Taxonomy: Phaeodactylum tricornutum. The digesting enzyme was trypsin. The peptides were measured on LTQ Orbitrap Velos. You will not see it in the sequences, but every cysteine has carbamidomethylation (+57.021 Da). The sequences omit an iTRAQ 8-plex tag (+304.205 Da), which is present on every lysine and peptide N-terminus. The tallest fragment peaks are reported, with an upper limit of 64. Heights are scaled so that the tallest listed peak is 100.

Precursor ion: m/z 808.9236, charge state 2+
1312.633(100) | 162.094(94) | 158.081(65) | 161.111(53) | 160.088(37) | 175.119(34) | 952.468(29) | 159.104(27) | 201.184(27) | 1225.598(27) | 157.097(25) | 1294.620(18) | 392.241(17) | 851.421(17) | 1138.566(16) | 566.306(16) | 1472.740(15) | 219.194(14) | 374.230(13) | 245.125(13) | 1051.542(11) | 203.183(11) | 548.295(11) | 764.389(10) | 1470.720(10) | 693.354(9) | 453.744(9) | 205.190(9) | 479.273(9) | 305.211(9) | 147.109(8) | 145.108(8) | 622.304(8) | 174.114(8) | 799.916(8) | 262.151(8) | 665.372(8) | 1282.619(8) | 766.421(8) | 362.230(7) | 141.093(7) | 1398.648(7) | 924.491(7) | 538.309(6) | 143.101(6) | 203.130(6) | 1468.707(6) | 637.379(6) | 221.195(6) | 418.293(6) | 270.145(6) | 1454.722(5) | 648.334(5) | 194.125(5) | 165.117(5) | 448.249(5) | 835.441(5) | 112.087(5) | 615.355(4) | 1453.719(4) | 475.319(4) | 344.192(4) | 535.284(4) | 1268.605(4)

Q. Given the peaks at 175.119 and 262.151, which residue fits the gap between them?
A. The two peaks differ by 87.032; this matches serine (S), residue mass 87.032.

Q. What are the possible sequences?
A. SSSVTSAASSSVSR (0.99)

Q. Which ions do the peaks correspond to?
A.
112.087,imm R-17
175.119,y1
245.125,y2-17
262.151,y2
305.211,whole tag
344.192,y3-17
392.241,b1
448.249,y4
479.273,b2
535.284,y5
538.309,a3
548.295,b3-18
566.306,b3
622.304,y6
637.379,a4
665.372,b4
693.354,y7
764.389,y8
766.421,b5
799.916,p-18^2
835.441,b6-18
851.421,y9
924.491,b7
952.468,y10
1051.542,y11
1138.566,y12
1225.598,y13

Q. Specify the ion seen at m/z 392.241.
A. The ion observed at m/z 392.241 is b1. It represents the first residue (S), charge 1+.